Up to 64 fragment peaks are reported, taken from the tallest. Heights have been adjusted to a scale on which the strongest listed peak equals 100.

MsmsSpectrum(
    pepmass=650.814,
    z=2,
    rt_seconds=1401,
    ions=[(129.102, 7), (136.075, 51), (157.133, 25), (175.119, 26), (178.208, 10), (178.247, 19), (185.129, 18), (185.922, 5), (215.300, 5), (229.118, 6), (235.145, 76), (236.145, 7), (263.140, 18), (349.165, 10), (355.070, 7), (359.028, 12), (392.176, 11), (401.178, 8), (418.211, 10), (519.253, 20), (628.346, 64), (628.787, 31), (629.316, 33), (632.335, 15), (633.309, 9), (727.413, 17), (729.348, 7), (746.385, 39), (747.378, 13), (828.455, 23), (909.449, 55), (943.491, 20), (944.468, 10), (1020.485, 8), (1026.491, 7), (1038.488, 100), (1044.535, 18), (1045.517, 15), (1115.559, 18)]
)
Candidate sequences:
1. YVEYNLTQDR: 0.99
Elemental formula: C57H85N15O20
Monoisotopic mass: 1299.6095 Da
Backbone bonds with an ion: 7 of 9
Observed mass: 1299.613 Da
Residues the ladder does not order: Y1-V2, Q8-D9
Peak labels: 136.075 [Imm-Y], 175.119 [y1], 229.118 [int. VE], 235.145 [a2], 236.145 [a2 isotope], 263.140 [b2], 392.176 [b3], 401.178 [y3-NH3], 418.211 [y3], 519.253 [y4], 632.335 [y5], 729.348 [y6-NH3], 746.385 [y6], 909.449 [y7], 1020.485 [y8-H2O], 1038.488 [y8]

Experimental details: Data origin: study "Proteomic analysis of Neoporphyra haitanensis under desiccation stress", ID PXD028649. The biological source of the sample is Pyropia haitanensis. The study asks how the intertidal red alga Neoporphyra haitanensis responds at the protein level to desiccation and rehydration cycling. Thalli were air-dried to set relative water contents and then rehydrated. These runs compare fully hydrated thalli with thalli dried to 5% relative water content, using label-free proteomics. The sample: material: thalli; treatment: hydrated (control). The digest was prepared with trypsin. Acquisition details: instrument Orbitrap Fusion Lumos, fragmentation HCD.